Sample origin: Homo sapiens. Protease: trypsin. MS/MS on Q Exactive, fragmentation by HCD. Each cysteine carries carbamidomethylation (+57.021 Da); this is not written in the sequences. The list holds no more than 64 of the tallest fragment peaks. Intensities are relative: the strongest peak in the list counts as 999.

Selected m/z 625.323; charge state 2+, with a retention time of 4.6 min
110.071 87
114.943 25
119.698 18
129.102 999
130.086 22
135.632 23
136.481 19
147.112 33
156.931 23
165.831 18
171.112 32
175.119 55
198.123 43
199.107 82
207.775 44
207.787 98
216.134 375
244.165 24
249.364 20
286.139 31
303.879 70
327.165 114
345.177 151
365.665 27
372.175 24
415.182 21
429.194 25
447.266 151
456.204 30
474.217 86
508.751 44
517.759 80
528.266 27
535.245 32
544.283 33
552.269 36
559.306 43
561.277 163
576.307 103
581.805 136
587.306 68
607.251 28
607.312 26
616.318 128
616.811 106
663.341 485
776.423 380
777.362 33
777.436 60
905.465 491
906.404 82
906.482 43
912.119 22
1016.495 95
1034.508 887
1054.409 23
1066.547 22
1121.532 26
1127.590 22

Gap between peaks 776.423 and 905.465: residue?
The peaks are 129.042 apart, matching glutamate (E) with residue mass 129.043.

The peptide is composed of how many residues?
The peptide is 11 residues long.

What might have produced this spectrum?
SKEELSEGSRK
Estimated confidence: 99%
Close rivals: none close

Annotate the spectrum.
129.102 -> y1-H2O | 130.086 -> y1-NH3 | 147.112 -> y1 | 198.123 -> b2-H2O | 199.107 -> b2-NH3 | 216.134 -> b2 | 327.165 -> b3-H2O | 345.177 -> b3 | 372.175 -> int EEL | 447.266 -> y4 | 456.204 -> b4-H2O | 474.217 -> b4 | 508.751 -> y9-H2O++ | 517.759 -> y9++ | 552.269 -> b10++ | 559.306 -> a5 | 576.307 -> y5 | 581.805 -> y10++ | 587.306 -> b5 | 616.318 -> precursor-H2O++ | 616.811 -> precursor-NH3++ | 663.341 -> y6 | 776.423 -> y7 | 905.465 -> y8 | 1016.495 -> y9-H2O | 1034.508 -> y9

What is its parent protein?
Trimeric intracellular cation channel type A (TMEM38A, Q9H6F2), residues 282 to 292.

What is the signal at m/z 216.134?
m/z 216.134 corresponds to b2, i.e. the first 2 residues (SK), charge 1+.

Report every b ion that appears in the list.
b2, b3, b4, b5 and b10.

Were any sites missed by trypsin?
Total missed: 2 (after K2 and R10).